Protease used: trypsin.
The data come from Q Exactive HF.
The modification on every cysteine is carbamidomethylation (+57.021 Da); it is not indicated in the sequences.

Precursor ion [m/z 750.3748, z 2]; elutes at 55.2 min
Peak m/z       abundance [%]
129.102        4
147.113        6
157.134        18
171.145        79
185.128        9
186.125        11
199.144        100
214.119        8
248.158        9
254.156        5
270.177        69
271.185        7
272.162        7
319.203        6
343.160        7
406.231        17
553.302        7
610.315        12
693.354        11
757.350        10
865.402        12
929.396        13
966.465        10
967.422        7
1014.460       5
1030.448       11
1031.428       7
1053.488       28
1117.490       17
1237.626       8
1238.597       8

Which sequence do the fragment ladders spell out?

A precursor at m/z 750.3748 with charge 2+ means a neutral mass of 1498.735 Da.

In the y series, reading runs from the C-terminus and begins at water plus a proton (19.018):
y1 147.113: +128.095 = K
y2 248.158: +101.045 = T
y3 319.203: +71.045 = A
y4 406.231: +87.028 = S
y5 553.302: +147.071 = F
y6 610.315: +57.013 = G
y7 757.350: +147.035 = M(+15.99)
y9 929.396: +172.046 = a gap consistent with D + G
y10 1030.448: +101.052 = T
y11 1117.490: +87.042 = S
Gap between the last y ion and the whole peptide (MH+): 382.25 = a gap (residues unknown)

b ions, from the N-terminus, starting at a proton (1.007):
b2 199.144: +198.137 = possibly V + V
b3 270.177: +71.033 = A

Given the precursor mass, the b ion at 270.177 and the y ion at 1117.490 break bonds that are 113.08 apart: L/I

From these steps alone: <198.137>ALST<172.046>M[Oxidation]GFSATK. Leu and Ile weigh the same, so both are written L.

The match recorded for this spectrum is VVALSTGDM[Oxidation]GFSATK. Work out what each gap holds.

VV weighs 198.137, for the gap of 198.137.
GD weighs 172.048, for the gap of 172.046.
Whole peptide: calculated 1498.734 Da, measured 1498.735.

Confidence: almost certain, 99%
Peak annotations: y1-H2O at 129.102 | y1 at 147.113 | internal-AL-CO at 157.134 | internal-AL at 185.128 | b2 at 199.144 | y2 at 248.158 | b3 at 270.177 | internal-ALS at 272.162 | y3 at 319.203 | y4 at 406.231 | y5 at 553.302 | y6 at 610.315 | y7-CH4SO at 693.354 | y7 at 757.350 | y9-CH4SO at 865.402 | y9 at 929.396 | y10 at 1030.448 | y11-CH4SO at 1053.488 | y11 at 1117.490